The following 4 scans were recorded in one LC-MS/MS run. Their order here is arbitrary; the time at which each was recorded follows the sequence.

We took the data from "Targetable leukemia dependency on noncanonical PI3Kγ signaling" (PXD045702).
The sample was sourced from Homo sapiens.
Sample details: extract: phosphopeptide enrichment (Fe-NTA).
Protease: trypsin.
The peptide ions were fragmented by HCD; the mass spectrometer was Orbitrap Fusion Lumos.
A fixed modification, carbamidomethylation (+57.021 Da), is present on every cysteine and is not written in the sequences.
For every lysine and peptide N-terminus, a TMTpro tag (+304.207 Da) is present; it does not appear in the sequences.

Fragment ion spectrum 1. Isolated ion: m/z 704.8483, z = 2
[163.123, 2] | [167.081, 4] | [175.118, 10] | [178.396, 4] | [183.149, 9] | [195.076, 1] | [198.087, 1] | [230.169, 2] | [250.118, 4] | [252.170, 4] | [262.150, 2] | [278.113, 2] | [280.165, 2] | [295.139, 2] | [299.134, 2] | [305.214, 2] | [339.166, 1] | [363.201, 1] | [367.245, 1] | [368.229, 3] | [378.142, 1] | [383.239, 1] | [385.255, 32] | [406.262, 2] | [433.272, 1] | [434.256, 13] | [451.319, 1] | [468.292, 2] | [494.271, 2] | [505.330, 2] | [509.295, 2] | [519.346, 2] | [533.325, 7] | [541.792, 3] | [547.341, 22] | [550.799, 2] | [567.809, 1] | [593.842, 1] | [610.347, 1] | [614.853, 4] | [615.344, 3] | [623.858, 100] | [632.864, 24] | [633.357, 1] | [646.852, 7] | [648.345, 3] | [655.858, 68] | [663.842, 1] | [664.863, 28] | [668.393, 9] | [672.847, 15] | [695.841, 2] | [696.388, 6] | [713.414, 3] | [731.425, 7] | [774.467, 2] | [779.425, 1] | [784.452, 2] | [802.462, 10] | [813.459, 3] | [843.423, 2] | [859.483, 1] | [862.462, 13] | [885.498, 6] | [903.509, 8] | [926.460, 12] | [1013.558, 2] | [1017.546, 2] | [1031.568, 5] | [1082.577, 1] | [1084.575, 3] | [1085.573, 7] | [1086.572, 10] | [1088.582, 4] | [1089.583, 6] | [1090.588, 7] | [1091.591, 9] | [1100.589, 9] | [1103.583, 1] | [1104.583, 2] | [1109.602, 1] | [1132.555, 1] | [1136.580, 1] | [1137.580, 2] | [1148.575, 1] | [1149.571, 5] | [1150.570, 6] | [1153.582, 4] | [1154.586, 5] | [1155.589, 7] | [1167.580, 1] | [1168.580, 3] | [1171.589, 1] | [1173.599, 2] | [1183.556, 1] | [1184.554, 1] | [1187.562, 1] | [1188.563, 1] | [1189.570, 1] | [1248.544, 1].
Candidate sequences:
- EVYM(+15.99)T(+79.97)PLR (0.99)
Assignments: 175.118 y1, 385.255 y3, 434.256 b1, 533.325 b2, 696.388 b3, 843.423 b4, 367.245 y3-H2O, 368.229 y3-NH3, 468.292 y4-H3PO4, 779.425 b4-CH4SO, 926.460 b5-H3PO4, 406.262 a1, 505.330 a2, 668.393 a3, 655.858 precursor-H3PO4^2+, 672.847 precursor-CH4SO^2+, 695.841 precursor-H2O^2+, 305.214 tag ion
Eluted at 47.7 min

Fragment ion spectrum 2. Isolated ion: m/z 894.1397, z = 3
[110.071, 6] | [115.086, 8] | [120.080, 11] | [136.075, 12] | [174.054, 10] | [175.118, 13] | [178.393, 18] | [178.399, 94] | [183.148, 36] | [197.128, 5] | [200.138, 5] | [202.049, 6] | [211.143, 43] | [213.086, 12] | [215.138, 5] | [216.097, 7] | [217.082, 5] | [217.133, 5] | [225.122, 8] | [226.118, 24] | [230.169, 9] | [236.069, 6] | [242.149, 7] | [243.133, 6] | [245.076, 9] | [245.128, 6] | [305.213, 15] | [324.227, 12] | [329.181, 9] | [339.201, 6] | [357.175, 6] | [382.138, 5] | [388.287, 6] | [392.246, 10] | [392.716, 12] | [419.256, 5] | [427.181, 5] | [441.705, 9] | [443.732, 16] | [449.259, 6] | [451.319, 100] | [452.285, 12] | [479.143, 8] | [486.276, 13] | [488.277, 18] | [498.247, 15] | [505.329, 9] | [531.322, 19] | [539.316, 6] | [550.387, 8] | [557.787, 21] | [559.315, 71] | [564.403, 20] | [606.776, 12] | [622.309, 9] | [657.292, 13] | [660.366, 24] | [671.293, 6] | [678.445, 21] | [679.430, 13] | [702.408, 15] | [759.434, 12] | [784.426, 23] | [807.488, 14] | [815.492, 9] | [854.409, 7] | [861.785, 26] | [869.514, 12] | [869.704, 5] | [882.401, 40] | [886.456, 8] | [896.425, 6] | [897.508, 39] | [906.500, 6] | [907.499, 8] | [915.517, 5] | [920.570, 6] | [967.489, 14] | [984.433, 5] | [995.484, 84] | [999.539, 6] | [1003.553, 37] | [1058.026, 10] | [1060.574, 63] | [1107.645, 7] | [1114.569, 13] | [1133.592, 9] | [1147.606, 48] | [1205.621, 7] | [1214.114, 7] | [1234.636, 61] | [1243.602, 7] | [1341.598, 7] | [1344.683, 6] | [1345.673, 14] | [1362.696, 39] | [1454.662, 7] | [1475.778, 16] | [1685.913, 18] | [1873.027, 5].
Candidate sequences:
- NS(+79.97)APQLPLLQSSGPFVEGSIVR (0.99)
Assignments: 175.118 y1, 531.322 y5, 660.366 y6, 759.434 y7, 906.500 y8, 1003.553 y9, 1060.574 y10, 1147.606 y11, 1234.636 y12, 1362.696 y13, 1475.778 y14, 1685.913 y16, 419.256 b1, 657.292 b3, 882.401 b5, 995.484 b6, 1205.621 b8, 1344.683 y13-H2O, 1345.673 y13-NH3, 488.277 b2-H3PO4, 559.315 b3-H3PO4, 784.426 b5-H3PO4, 897.508 b6-H3PO4, 1107.645 b8-H3PO4, 854.409 a5, 967.489 a6, 183.148 internal-LP-CO, 211.143 internal-LP, 216.097 internal-QS, 217.133 internal-PF-CO, 226.118 internal-PQ, 242.149 internal-QL, 245.128 internal-PF, 324.227 internal-LPL, 329.181 internal-LQS, 339.201 internal-PQL, 452.285 internal-QLPL, 539.316 internal-PLLQS, 120.080 imm(F), 305.213 tag ion
Eluted at 127.8 min

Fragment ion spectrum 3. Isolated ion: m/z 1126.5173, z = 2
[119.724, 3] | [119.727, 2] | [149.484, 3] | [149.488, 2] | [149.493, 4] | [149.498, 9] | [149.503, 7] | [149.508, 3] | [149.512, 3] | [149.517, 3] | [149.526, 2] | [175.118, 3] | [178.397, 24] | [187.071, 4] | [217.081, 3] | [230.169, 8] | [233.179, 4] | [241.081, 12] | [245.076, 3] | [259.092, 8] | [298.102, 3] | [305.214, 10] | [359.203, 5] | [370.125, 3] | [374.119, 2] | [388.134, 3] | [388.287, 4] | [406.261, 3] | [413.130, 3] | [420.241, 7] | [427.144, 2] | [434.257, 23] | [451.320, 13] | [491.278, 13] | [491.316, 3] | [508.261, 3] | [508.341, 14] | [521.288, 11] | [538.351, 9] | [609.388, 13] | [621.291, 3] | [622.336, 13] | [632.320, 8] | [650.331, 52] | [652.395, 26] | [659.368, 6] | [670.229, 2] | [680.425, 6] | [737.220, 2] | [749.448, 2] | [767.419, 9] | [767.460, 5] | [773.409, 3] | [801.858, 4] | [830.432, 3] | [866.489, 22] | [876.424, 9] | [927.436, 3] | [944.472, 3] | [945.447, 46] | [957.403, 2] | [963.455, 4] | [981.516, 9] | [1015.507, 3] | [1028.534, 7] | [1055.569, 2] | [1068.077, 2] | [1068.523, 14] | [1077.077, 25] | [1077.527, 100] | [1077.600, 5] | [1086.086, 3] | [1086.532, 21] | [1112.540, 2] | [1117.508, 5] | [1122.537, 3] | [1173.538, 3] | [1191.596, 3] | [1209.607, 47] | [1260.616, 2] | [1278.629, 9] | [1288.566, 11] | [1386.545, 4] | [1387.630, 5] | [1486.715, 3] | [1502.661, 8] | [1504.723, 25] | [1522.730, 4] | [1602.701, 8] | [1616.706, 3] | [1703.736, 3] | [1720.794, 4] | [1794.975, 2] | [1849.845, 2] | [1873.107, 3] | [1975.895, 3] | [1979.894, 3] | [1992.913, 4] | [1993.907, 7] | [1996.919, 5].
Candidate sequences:
- ESEPES(+79.97)PMDVDNSK (0.99)
Assignments: 451.320 y1, 538.351 y2, 652.395 y3, 767.419 y4, 866.489 y5, 981.516 y6, 1209.607 y8, 1602.701 y11, 801.858 y11^2+, 434.257 b1, 521.288 b2, 650.331 b3, 876.424 b5, 1386.545 b9, 1191.596 y8-H2O, 1278.629 y9-H3PO4, 1504.723 y11-H3PO4, 1720.794 y13-H3PO4, 632.320 b3-H2O, 945.447 b6-H3PO4, 1173.538 b8-H3PO4, 1288.566 b9-H3PO4, 1387.630 b10-H3PO4, 1502.661 b11-H3PO4, 1616.706 b12-H3PO4, 1703.736 b13-H3PO4, 406.261 a1, 622.336 a3, 1077.527 precursor-H3PO4^2+, 1117.508 precursor-H2O^2+, 217.081 internal-SE, 737.220 internal-PES(+79.97)PMD, 305.214 tag ion
Eluted at 30.9 min

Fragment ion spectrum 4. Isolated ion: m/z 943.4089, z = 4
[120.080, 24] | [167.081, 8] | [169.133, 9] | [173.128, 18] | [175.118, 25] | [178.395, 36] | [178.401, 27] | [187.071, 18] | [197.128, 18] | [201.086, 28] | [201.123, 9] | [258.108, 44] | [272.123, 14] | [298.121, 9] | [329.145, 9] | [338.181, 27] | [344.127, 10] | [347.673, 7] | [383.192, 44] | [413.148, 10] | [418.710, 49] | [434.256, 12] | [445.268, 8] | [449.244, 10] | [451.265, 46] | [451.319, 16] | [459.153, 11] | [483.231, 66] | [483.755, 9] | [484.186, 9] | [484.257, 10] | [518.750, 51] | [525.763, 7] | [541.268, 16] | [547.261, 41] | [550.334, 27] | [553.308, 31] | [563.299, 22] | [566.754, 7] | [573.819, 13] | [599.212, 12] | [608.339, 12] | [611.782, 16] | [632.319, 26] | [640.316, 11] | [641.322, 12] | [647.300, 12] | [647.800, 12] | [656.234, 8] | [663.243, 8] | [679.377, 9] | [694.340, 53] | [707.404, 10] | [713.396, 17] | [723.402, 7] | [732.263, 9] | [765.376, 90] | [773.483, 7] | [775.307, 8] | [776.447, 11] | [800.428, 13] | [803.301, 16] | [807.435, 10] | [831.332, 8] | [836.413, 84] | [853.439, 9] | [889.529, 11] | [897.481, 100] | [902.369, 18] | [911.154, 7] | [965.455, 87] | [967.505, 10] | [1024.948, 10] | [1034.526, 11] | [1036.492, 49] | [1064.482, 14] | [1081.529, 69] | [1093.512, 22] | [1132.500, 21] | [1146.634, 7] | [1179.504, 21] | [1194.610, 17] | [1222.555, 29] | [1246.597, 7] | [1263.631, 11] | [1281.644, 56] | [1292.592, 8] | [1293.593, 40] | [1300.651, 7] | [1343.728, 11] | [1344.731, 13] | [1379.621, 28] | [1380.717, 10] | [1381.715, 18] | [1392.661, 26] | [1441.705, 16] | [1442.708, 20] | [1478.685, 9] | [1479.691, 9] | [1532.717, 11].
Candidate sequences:
- EEMAAEAGEAVAS(+79.97)PMDDGFVSLDS(+79.97)PSYVLYR (0.99)
Assignments: 175.118 y1, 338.181 y2, 451.265 y3, 550.334 y4, 713.396 y5, 800.428 y6, 897.481 y7, 449.244 y7^2+, 1064.482 y8, 1179.504 y9, 1292.592 y10, 1379.621 y11, 1478.685 y12, 434.256 b1, 563.299 b2, 694.340 b3, 765.376 b4, 836.413 b5, 965.455 b6, 1036.492 b7, 1093.512 b8, 1222.555 b9, 1293.593 b10, 1392.661 b11, 483.755 y8-H3PO4^2+, 1081.529 y9-H3PO4, 541.268 y9-H3PO4^2+, 1194.610 y10-H3PO4, 1281.644 y11-H3PO4, 641.322 y11-H3PO4^2+, 1380.717 y12-H3PO4, 1532.717 b13-H3PO4, 173.128 internal-SL-CO, 187.071 internal-GE, 201.086 internal-AE, 201.123 internal-SL, 258.108 internal-EAG, 272.123 internal-AAE, 329.145 internal-AEAG, 344.127 internal-PMD, 459.153 internal-PMDD, 663.243 internal-PMDDGF, 120.080 imm(F), 484.257 y8-H3PO4^2+ iso1, 1479.691 y12 iso1
Eluted at 123.3 min